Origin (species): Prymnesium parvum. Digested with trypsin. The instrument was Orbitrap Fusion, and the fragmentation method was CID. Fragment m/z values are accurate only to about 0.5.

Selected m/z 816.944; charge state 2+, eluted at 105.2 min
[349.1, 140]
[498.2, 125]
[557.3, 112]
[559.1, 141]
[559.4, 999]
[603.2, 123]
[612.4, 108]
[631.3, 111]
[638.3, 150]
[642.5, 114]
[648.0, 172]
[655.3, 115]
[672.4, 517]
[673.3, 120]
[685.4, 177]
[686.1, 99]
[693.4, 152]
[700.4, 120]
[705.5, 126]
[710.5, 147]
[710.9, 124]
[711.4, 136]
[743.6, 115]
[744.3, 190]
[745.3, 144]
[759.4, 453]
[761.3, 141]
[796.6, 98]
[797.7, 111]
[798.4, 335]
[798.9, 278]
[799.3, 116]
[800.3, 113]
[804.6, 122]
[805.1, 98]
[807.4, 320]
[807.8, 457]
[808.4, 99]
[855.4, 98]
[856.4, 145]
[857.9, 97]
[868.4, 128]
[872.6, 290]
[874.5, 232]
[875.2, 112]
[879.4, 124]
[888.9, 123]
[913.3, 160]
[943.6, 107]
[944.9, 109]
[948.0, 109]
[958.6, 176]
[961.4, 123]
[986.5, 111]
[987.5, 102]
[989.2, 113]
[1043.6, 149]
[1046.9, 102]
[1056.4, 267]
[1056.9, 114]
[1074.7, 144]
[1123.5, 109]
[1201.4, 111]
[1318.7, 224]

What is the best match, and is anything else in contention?
NTVSDMIISIPITTK
Estimated probability: 0.99
Other candidates: none found

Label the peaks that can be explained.
y3 at 349.1 | y5 at 559.4 | b6-NH3 at 631.3 | y6 at 672.4 | y6 iso1 at 673.3 | b7-NH3 at 744.3 | y7 at 759.4 | b7 at 761.3 | parent-H2O^2 at 807.8 | b8-H2O at 856.4 | y8 at 872.6 | b8 at 874.5 | b9 at 961.4 | b10 at 1074.7 | y12 at 1318.7

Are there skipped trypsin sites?
Missed cleavages: none.

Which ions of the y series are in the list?
y3, y5, y6, y7, y8 and y12.

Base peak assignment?
You are looking at y5 at m/z 559.4, which corresponds to the last 5 residues (PITTK), charge 1+.